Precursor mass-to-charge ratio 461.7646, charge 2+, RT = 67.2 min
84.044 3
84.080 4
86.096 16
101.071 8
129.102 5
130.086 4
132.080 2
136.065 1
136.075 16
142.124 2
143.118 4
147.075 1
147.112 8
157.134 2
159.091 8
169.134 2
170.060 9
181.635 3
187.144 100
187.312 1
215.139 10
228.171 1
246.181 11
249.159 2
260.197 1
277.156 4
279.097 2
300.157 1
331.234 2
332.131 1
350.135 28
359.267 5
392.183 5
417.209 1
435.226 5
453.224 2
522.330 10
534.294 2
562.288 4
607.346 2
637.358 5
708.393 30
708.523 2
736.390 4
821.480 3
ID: TLADYLVK
Estimated confidence: very high
Mods: none | Theoretical neutral mass: 921.5171 Da | Error: -2.7 ppm | Stretches of unproven order: none
Ion assignments:
84.080 → imm. K-NH3
86.096 → imm. L/I
129.102 → y1-H2O
130.086 → y1-NH3
136.075 → imm. Y
147.112 → y1
187.144 → a2
215.139 → b2
228.171 → y2-H2O
246.181 → y2
249.159 → int(YL-CO)
277.156 → int(YL)
279.097 → int(DY)
300.157 → int(LAD)
350.135 → int(ADY)
359.267 → y3
392.183 → int(DYL)
522.330 → y4
637.358 → y5
708.393 → y6
821.480 → y7

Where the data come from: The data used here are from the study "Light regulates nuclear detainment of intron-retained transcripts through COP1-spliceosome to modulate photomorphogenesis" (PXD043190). Species: Arabidopsis thaliana. The sample: genotype: DCS2 overexpression (YFP tag); treatment: immunoprecipitation bait DCS2 (YFP tag). The digestion used trypsin. Peptides were fragmented with HCD and the spectra were recorded on Orbitrap Fusion.